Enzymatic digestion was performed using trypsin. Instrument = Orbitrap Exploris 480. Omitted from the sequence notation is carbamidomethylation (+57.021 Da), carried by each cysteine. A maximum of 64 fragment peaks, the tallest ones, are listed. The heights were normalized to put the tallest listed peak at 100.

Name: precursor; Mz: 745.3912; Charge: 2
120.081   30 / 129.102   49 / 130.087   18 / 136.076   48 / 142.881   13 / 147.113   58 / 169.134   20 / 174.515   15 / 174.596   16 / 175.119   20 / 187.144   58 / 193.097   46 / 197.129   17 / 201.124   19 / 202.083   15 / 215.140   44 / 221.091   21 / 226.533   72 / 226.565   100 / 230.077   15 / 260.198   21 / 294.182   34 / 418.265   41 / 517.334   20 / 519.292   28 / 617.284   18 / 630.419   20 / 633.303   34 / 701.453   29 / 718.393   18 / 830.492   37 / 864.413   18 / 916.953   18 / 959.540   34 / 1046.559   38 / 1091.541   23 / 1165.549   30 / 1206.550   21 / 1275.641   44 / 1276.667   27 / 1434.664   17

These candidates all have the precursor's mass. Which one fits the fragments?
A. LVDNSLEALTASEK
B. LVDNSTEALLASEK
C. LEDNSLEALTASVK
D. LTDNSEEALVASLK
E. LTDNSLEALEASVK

D, LTDNSEEALVASLK.

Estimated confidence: confident, 99%
Peak assignments: 129.102 (y1-H2O), 130.087 (y1-NH3), 147.113 (y1), 187.144 (a2), 197.129 (b2-H2O), 215.140 (b2), 260.198 (y2), 418.265 (y4), 517.334 (y5), 630.419 (y6), 701.453 (y7), 830.492 (y8), 959.540 (y9), 1046.559 (y10), 1275.641 (y12)